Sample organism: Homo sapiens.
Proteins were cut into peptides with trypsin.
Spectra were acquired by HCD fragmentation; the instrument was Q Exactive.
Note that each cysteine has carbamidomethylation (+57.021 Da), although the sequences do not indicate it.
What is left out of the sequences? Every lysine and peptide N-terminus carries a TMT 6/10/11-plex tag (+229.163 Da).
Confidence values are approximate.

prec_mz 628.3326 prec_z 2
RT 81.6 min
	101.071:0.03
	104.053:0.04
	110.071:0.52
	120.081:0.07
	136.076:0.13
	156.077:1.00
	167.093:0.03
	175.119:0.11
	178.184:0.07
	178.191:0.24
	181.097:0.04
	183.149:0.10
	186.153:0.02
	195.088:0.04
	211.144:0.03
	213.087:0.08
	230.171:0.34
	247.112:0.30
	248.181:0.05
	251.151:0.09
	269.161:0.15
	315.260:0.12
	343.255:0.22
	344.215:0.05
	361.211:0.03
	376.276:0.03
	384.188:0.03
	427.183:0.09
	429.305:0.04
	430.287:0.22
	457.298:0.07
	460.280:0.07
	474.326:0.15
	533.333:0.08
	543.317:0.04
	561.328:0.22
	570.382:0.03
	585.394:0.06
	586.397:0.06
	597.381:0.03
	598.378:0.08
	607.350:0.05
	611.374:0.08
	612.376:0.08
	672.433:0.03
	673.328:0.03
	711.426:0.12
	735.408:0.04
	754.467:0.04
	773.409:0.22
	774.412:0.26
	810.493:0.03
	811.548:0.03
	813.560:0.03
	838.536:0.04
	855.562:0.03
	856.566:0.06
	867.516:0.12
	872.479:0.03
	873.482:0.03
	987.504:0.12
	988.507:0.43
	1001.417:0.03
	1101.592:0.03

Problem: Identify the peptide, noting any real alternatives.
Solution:
1) ISMPDVDLH 99%

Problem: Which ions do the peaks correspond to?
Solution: 156.08 = y1, 269.16 = y2, 384.19 = y3, 343.26 = b1, 430.29 = b2, 561.33 = b3, 773.41 = b5, 872.48 = b6, 987.50 = b7, 251.15 = y2-H2O, 543.32 = b3-H2O, 315.26 = a1, 533.33 = a3, 213.09 = int PD, 427.18 = int PDVD, 104.05 = Imm-M, 110.07 = Imm-H, 230.17 = whole tag

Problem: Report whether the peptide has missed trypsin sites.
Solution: Missed sites: 0.

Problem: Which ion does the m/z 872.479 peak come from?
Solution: The peak at m/z 872.479 belongs to b6, i.e. the first 6 residues (ISMPDV), charge 1+.

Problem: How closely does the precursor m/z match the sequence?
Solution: Theory gives m/z 628.3313; the error is then +2.0 ppm.